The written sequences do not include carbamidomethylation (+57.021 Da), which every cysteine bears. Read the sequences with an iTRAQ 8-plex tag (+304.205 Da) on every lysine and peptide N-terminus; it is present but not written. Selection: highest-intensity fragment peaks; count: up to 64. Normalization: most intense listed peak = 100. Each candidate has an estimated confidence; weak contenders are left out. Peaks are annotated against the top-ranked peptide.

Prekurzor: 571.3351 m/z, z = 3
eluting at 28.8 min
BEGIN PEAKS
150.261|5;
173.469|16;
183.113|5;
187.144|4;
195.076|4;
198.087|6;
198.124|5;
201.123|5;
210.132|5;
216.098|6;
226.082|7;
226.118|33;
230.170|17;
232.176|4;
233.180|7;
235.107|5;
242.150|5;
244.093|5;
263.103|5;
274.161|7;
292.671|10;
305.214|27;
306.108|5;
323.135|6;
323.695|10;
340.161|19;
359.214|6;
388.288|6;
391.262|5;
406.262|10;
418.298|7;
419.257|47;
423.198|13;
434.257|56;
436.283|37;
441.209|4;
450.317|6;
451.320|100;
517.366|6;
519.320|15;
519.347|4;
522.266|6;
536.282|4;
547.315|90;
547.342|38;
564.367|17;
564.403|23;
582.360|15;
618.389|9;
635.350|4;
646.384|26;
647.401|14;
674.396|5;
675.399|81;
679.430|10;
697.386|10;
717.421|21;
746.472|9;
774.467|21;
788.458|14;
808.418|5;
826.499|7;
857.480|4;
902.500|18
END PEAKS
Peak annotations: y1+ +K (451.320), y2+ +M (582.360), y3+ +D (697.386), b1+ +E (434.257), b2+ +L (547.342), b3+ +Q (675.399), b4+ +V (774.467), y4-NH3+ (808.418), a1+ (406.262), a2+ (519.347), a3+ (647.401), a4+ (746.472), tag ion (305.214)
Proposed peptides:
1. ELQVLQDMK | 99%
Calculated mass: 1710.9800 Da
Precursor mass error: +2.0 ppm
Explained intensity: 39%
Cleavages seen: 7 of 8
From protein: Saccharolysin (PRD1, P25375)
Species: Saccharomyces cerevisiae

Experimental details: Species of origin: Saccharomyces cerevisiae. The study presents a quality control platform for isobaric-tag (TMTpro) quantification built on a Triple Knock-Out yeast digest standard, in which knockout channels reveal ratio compression from ion interference. Labelled standard digests are acquired with different acquisition methods to compare interference and instrument performance. The proteins were cleaved with trypsin. Fragmentation = HCD.